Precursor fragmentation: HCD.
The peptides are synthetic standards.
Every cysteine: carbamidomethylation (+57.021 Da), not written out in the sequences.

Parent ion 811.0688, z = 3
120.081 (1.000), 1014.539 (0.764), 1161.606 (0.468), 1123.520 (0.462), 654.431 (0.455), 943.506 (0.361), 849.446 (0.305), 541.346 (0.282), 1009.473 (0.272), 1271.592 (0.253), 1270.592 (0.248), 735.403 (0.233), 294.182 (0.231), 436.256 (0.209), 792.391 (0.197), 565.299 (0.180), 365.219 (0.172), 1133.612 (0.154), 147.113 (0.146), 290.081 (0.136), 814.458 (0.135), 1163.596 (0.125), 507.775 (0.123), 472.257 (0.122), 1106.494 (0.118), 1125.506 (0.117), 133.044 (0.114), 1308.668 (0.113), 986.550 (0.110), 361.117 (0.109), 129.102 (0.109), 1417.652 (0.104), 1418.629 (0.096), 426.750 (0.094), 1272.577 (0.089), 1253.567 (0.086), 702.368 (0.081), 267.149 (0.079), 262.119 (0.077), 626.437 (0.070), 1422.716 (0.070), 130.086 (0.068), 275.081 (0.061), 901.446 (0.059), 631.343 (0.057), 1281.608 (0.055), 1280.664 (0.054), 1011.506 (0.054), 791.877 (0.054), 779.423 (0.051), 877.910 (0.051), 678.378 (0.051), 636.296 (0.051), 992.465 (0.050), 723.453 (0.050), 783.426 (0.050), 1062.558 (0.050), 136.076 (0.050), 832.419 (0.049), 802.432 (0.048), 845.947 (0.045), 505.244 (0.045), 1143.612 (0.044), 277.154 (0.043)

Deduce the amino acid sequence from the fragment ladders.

A precursor at m/z 811.0688 with charge 3+ means a neutral mass of 2430.185 Da.

The y-ion series, read from the C-terminus, with a start of 19.018 (water plus a proton):
y1 147.113: +128.095 = K
y2 294.182: +147.069 = F
y3 365.219: +71.037 = A
y4 436.256: +71.037 = A
y5 565.299: +129.043 = E
y6 678.378: +113.079 = L/I
y7 735.403: +57.025 = G
y8 849.446: +114.043 = N
y9 1009.473: +160.027 = C(+57.02)
y10 1123.520: +114.047 = N
y11 1270.592: +147.072 = F
y12 1417.652: +147.060 = F
Whole peptide (MH+) minus the last y ion: 1013.54 = an unassigned stretch

b series, read from the N-terminus, beginning at a proton (1.007):
b(n) 541.346: +540.339 = an unassigned stretch
b(n) 654.431: +113.085 = L/I
b(n) 814.458: +160.027 = C(+57.02)
b(n) 943.506: +129.048 = E
b(n) 1014.539: +71.033 = A
b(n) 1161.606: +147.067 = F
b(n) 1308.668: +147.062 = F
b(n) 1422.716: +114.048 = N

Together the steps give (540.339 Da)LCEAFFNCNGLEAAFK, with each open stretch written as its mass. Any L could be I.

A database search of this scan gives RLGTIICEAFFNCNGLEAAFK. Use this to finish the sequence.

RLGTI weighs 540.338, for the gap of 540.339.
Whole peptide: calculated 2430.182 Da, measured 2430.185.

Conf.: 99%
Peak annotations: 120.081 = imm F, 1014.539 = b9, 1161.606 = b10, 1123.520 = y10, 654.431 = b6, 943.506 = b8, 849.446 = y8, 541.346 = b5, 1009.473 = y9, 1271.592 = y11 iso1, 1270.592 = y11, 735.403 = y7, 294.182 = y2, 436.256 = y4, 565.299 = y5, 365.219 = y3, 1133.612 = a10, 147.113 = y1, 290.081 = internal CE, 814.458 = b7, 507.775 = b9^2, 472.257 = b8^2, 1106.494 = y10-NH3, 133.044 = imm C(cam), 1308.668 = b11, 986.550 = a9, 361.117 = internal CEA, 129.102 = y1-H2O, 1417.652 = y12, 1253.567 = y11-NH3, 262.119 = internal FN, 626.437 = a6, 1422.716 = b12, 130.086 = y1-NH3, 275.081 = internal NC, 791.877 = b13^2, 678.378 = y6, 832.419 = y8-NH3, 505.244 = y9^2, 1143.612 = b10-H2O, 277.154 = y2-NH3